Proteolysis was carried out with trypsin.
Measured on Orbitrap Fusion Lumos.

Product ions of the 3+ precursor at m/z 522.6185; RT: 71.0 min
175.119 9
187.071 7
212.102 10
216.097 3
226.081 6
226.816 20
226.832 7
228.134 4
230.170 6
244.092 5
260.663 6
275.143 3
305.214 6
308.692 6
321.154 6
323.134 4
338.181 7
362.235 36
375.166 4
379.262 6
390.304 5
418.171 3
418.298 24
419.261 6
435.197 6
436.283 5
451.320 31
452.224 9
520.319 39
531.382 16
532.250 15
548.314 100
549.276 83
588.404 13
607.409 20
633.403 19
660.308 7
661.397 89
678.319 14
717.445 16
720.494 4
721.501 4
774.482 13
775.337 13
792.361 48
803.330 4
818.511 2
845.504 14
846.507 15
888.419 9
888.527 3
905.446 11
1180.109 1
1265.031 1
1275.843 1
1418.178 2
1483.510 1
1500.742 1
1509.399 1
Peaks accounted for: {"y_1": 175.119, "y_2": 338.181, "y_3": 452.224, "y_4": 549.276, "y_4++": 275.143, "y_5": 678.319, "y_6": 792.361, "y_7": 905.446, "b_1": 362.235, "b_2": 548.314, "b_3": 661.397, "b_4": 774.482, "b_5": 888.527, "y_2-NH3": 321.154, "y_3-NH3": 435.197, "y_4-NH3": 532.250, "y_5-H2O": 660.308, "y_6-NH3": 775.337, "y_7-NH3": 888.419, "a_2": 520.319, "a_3": 633.403, "internal-PN": 212.102, "internal-NE-CO": 216.097, "internal-NE-H2O": 226.081, "internal-LN": 228.134, "internal-NE": 244.092, "internal-PNY": 375.166, "whole tag": 305.214}
Proposed peptide: (+304.21)-GWLLNEPNYR 0.99
Mods: a TMTpro tag on the N-terminus; Calculated monoisotopic mass: 1564.8323 Da; Mass error: +0.9 ppm; Explained intensity: 70%; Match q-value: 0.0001; Order not fixed by the main ion series: none